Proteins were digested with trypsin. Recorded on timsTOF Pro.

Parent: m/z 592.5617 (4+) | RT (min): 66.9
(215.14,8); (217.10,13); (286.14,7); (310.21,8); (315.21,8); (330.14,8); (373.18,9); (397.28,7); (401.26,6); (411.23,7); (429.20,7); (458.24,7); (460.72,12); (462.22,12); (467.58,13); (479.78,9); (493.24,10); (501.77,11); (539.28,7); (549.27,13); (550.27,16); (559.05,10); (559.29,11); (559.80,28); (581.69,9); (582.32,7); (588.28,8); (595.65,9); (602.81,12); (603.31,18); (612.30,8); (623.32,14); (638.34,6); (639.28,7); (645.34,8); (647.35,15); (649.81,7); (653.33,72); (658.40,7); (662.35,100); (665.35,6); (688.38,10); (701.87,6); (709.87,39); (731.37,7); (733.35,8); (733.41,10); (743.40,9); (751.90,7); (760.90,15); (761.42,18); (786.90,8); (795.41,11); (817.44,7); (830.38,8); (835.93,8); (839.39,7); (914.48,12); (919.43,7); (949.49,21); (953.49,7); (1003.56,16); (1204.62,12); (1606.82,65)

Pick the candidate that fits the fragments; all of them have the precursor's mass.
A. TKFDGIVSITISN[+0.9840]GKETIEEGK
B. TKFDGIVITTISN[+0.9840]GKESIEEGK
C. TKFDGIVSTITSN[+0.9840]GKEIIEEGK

Answer: C

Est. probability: 98%
Marked peaks: 215.14: internal TI | 286.14: internal DGI | 429.20: internal IEEG | 462.22: y4 | 501.77: y9 2+ | 549.27: b5 | 559.29: y10 2+ | 582.32: b11 2+ | 602.81: y11 2+ | 653.33: y12 2+ | 662.35: b6 | 688.38: y6 | 709.87: y13 2+ | 743.40: b7-H2O | 751.90: y14-NH3 2+ | 761.42: b7 | 795.41: y15-NH3 2+ | 817.44: y7 | 949.49: b9 | 953.49: b18 2+ | 1204.62: y11 | 1606.82: y15